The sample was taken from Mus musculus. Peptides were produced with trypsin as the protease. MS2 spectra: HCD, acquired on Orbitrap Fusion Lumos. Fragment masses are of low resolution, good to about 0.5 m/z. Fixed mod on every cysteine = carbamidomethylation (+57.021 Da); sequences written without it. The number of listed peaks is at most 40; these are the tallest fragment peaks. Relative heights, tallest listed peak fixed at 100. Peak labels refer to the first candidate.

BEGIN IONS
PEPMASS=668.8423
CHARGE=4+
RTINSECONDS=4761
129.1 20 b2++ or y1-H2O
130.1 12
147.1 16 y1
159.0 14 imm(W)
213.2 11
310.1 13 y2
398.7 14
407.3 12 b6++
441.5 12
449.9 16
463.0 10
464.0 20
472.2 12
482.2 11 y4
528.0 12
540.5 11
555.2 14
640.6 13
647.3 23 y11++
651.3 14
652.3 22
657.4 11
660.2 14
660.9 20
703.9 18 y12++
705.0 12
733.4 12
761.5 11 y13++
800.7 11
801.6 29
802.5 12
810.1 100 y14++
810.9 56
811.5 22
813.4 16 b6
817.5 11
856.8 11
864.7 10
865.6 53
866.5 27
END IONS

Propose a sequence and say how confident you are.
KKIWEQIQPDLHTNAECVATYK (99%)

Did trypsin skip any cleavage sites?
After K1 and K2; 2 in total.